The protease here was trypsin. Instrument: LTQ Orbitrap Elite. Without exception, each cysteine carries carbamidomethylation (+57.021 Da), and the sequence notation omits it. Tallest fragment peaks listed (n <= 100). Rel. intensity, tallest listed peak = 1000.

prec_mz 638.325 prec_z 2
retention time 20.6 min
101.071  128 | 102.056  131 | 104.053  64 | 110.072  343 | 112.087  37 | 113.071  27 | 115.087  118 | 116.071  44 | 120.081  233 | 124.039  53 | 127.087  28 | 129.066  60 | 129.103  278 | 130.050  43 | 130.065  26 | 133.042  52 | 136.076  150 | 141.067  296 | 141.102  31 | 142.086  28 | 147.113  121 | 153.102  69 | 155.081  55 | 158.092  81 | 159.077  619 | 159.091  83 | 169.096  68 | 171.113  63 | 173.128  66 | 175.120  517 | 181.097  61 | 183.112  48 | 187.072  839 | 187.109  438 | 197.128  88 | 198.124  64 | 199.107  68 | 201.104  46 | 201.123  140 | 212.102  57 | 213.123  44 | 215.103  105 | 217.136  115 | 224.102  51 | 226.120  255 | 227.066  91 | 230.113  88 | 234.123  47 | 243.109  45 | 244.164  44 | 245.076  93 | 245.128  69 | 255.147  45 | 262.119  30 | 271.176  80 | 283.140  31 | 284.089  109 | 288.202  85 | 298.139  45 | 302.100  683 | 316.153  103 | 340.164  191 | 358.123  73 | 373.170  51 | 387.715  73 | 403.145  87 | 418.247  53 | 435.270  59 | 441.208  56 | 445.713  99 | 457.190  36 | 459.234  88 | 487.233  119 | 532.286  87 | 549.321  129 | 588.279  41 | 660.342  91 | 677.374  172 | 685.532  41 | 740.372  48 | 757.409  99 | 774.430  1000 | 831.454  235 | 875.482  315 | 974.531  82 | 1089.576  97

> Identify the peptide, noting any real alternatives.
{"GEDVTPQNFLR": 0.99}

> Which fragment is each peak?
| m/z | ion |
|---|---|
| 774.430 | y6 |
| 187.072 | b2 |
| 302.100 | b3 |
| 159.077 | a2 |
| 175.120 | y1 |
| 187.109 | DV-CO internal |
| 875.482 | y7 |
| 226.120 | PQ internal |
| 120.081 | imm F |
| 340.164 | PQN internal |
| 677.374 | y5 |
| 201.123 | VT internal |
| 102.056 | imm E |
| 549.321 | y4 |
| 101.071 | imm Q |
| 487.233 | PQNF internal |
| 284.089 | b3-H2O |
| 215.103 | DV internal |
| 316.153 | DVT internal |
| 757.409 | y6-NH3 |
| 1089.576 | y9 |
| 245.076 | ED internal |
| 227.066 | ED-H2O internal |
| 660.342 | y5-NH3 |
| 532.286 | y4-NH3 |
| 288.202 | y2 |
| 974.531 | y8 |
| 158.092 | y1-NH3 |
| 271.176 | y2-NH3 |
| 387.715 | y6++ |
| 199.107 | TP internal |
| 173.128 | VT-CO internal |
| 198.124 | PQ-CO internal |
| 171.113 | TP-CO internal |
| 181.097 | TP-H2O internal |
| 435.270 | y3 |
| 441.208 | TPQN internal |
| 418.247 | y3-NH3 |
| 234.123 | NF-CO internal |
| 243.109 | QN internal |
| 298.139 | DVT-H2O internal |
| 112.087 | imm R-NH3 |
| 262.119 | NF internal |